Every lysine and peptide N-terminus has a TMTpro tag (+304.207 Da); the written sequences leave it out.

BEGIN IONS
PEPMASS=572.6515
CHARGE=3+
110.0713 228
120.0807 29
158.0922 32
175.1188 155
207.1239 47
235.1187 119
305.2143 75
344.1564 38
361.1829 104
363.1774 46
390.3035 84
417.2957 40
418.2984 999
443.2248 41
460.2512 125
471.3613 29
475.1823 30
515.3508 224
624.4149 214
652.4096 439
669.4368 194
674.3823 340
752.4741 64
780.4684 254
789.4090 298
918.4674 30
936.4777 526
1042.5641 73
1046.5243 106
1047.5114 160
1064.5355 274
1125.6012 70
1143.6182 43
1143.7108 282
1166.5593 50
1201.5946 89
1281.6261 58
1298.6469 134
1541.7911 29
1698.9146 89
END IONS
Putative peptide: LPHQFDTLVGER
Probability correct: 99%
Other possibilities: nothing close
Modified residues: only the fixed ones; Formula: C71[13C]7H123N19[15N]2O22; Calculated mass: 1714.9327 Da; Intensity explained: 88%; Bonds covered: 10 of 11; Neutral mass: 1714.933 Da; Residues the ladder does not order: G10-E11
Peak identities: imm. H (110.0713); imm. F (120.0807); y1-NH3 (158.0922); y1 (175.1188); int. PH-CO (207.1239); int. PH (235.1187); cleaved tag (305.2143); y3-NH3 (344.1564); y3 (361.1829); int. PHQ (363.1774); a1 (390.3035); b1 (418.2984); y4-NH3 (443.2248); y4 (460.2512); b2 (515.3508); a3 (624.4149); b3 (652.4096); y6 (674.3823); a4 (752.4741); b4 (780.4684); y7 (789.4090); y8-H2O (918.4674); y8 (936.4777); b6 (1042.5641); y9-H2O (1046.5243); y9-NH3 (1047.5114); y9 (1064.5355); b7-H2O (1125.6012); b7 (1143.6182); y10 (1201.5946); y11-NH3 (1281.6261); y11 (1298.6469)

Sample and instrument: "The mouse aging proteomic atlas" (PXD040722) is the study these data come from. The sample was sourced from Mus musculus. Digestion of the proteins employed trypsin. These spectra were measured on Orbitrap Fusion Lumos.